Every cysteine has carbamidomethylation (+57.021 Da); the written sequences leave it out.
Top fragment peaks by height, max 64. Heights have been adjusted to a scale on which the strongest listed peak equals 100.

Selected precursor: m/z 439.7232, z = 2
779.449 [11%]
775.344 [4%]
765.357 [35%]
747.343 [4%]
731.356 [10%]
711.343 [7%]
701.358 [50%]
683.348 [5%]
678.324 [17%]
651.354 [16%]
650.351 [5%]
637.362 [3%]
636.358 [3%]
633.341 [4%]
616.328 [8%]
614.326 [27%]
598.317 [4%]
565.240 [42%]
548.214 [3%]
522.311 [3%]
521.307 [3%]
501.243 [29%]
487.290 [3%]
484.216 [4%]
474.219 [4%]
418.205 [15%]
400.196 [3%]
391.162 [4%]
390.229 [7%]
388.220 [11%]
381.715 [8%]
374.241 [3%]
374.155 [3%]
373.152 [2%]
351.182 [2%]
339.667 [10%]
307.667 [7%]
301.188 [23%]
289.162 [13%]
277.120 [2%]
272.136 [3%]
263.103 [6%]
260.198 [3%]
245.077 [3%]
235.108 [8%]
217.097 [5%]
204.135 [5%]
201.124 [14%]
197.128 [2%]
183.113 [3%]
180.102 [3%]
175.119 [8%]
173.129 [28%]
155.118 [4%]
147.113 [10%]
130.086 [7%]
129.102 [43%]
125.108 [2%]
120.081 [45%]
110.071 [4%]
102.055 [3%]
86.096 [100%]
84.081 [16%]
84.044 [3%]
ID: LSIM(+15.99)ENR
P(correct): 99%
Alternative assignments: n/a
PTMs: oxidation on M4 | Calculated monoisotopic mass: 877.4328 Da | Mass error: -1.0 ppm | Cleavages seen: 6 of 6 | Species: Toxoplasma gondii | Measured neutral mass: 877.432 Da | Order taken from the database: none
Peaks accounted for: immonium L/I (86.10), y6-CH4SO (701.36), y4 (565.24), y6 (765.36), y4-CH4SO (501.24), a2 (173.13), y5-CH4SO (614.33), y5 (678.32), y3 (418.21), b2 (201.12), y2 (289.16), y5(2+) (339.67), y1 (175.12), y5-CH4SO(2+) (307.67), y6-H2O (747.34), y2-NH3 (272.14), immonium E-H2O (84.04), y4-NH3 (548.21), b2-H2O (183.11), immonium E (102.06), y3-H2O (400.20)
Looks chimeric with: FDEVSPGK, 2+, precursor 439.72. Ions: y1 (147.11), y2 (204.14), b2 (263.10), y3 (301.19), y4 (388.22), y5 (487.29), y6 (616.33), y7 (731.36)

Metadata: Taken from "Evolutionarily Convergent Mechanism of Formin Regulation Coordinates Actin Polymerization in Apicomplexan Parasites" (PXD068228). The sample analysed here came from Toxoplasma gondii ME49. Recorded for this sample: strain: ME49; extract: in-gel tryptic digest. The proteins were cleaved with trypsin. Instrument | Orbitrap Eclipse.